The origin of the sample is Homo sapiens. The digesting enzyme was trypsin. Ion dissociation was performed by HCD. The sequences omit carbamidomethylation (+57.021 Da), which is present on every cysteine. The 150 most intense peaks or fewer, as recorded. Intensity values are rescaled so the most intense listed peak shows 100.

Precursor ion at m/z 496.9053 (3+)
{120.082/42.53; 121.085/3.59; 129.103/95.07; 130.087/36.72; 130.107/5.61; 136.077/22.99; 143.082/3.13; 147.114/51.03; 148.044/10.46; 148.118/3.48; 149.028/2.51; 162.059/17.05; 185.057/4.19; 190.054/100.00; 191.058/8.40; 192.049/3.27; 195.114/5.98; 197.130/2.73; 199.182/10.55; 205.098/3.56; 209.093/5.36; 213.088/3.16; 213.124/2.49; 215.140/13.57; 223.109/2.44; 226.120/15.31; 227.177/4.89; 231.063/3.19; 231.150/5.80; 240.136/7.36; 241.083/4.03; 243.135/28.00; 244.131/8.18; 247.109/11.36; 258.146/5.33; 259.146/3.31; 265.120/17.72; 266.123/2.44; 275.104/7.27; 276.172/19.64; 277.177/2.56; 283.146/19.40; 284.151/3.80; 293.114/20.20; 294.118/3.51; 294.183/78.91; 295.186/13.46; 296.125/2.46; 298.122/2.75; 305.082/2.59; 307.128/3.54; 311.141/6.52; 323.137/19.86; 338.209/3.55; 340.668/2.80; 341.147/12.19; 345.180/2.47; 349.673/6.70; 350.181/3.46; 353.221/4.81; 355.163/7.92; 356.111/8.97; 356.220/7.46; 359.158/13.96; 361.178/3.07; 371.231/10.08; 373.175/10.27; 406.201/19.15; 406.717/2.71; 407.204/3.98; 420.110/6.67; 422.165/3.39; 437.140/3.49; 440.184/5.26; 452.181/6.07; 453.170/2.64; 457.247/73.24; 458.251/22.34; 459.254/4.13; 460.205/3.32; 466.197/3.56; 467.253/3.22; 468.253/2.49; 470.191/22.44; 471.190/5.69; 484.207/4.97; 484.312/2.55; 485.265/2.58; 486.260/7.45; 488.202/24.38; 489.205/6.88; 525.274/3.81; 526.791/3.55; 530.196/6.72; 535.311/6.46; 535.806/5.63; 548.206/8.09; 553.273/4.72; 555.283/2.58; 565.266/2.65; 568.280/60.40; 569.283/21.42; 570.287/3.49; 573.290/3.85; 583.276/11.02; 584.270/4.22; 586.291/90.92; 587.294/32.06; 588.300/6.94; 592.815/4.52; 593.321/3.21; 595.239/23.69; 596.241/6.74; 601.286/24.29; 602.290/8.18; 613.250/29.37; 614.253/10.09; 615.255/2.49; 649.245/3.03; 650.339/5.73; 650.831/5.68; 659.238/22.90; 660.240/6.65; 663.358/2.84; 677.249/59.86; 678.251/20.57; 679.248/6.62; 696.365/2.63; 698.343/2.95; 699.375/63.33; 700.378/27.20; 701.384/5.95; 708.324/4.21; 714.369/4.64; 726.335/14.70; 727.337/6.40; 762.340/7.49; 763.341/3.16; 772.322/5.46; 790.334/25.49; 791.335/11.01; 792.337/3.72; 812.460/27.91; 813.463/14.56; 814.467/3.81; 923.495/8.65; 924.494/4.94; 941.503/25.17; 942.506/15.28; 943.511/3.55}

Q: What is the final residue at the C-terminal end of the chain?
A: K, lysine.

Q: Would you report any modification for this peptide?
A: Yes. On the peptide: acetylation on the N-terminus and oxidation on M1.

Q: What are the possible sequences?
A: (+42.01)-M(+15.99)DDKELIEYFK
ID confidence: very strong

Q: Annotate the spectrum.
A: y1 +K = 147.114, y2 +F = 294.183, y3 +Y = 457.247, y4 +E = 586.291, y5 +I = 699.375, y6 +L = 812.460, y7 +E = 941.503, y9++ +DK = 592.815, b1 +(+42.01)-M(+15.99) = 190.054, b2 +D = 305.082, b3 +D = 420.110, b4 +K = 548.206, b5 +E = 677.249, b6 +L = 790.334, y1-H2O = 129.103, y1-NH3 = 130.087, y2-H2O = 276.172, y4-H2O = 568.280, y7-H2O = 923.495, y8-NH3++ = 526.791, b2-CH4SO = 241.083, b3-CH4SO = 356.111, b4-CH4SO = 484.207, b4-H2O = 530.196, b5-CH4SO = 613.250, b5-H2O = 659.238, b6-CH4SO = 726.335, b6-H2O = 772.322, a1 = 162.059, a6 = 762.340, int(LI-CO) = 199.182, int(EL-CO) = 215.140, int(LI) = 227.177, int(DD) = 231.063, int(KE-H2O) = 240.136, int(EL) = 243.135, int(DK) = 244.131, int(KE) = 258.146, int(EY-CO) = 265.120, int(EY-H2O) = 275.104, int(YF-CO) = 283.146, int(EY) = 293.114, int(YF) = 311.141, int(ELI-H2O) = 338.209, int(KEL-H2O) = 353.221, int(DKE-H2O) = 355.163, int(ELI) = 356.220, int(DDK) = 359.158, int(KEL) = 371.231, int(DKE) = 373.175, int(IEY) = 406.201, int(EYF) = 440.184, int(KELI) = 484.312, int(ELIE) = 485.265, int(DKEL) = 486.260, int(DDKE) = 488.202, int(IEYF) = 553.273, immonium F = 120.082, immonium Y = 136.077, immonium F 13C = 121.085, y1-H2O 13C = 130.107, y1 13C = 148.118, b1 13C = 191.058, int(EY-CO) 13C = 266.123, y2-H2O 13C = 277.177, int(YF-CO) 13C = 284.151, int(EY) 13C = 294.118, y2 13C = 295.186, int(IEY) 13C = 407.204, y3 13C = 458.251, y3 13C2 = 459.254, int(DDKE) 13C = 489.205, y4-H2O 13C = 569.283, y4-H2O 13C2 = 570.287, y4 13C = 587.294, y4 13C2 = 588.300, y9++ 13C = 593.321, b5-CH4SO 13C = 614.253, b5-CH4SO 13C2 = 615.255, b5-H2O 13C = 660.240, b5 13C = 678.251, b5 13C2 = 679.248, y5 13C = 700.378, y5 13C2 = 701.384, b6-CH4SO 13C = 727.337, a6 13C = 763.341, b6 13C = 791.335, b6 13C2 = 792.337, y6 13C = 813.463, y6 13C2 = 814.467, y7-H2O 13C = 924.494, y7 13C = 942.506, y7 13C2 = 943.511

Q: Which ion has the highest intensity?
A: The ion b1 accounts for m/z 190.054: the first residue (M), charge 1+.

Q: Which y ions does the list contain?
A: y1, y2, y3, y4, y5, y6, y7 and y9.

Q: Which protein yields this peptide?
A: Translation initiation factor eIF2B subunit alpha (EIF2B1, Q14232), residues 1 to 11.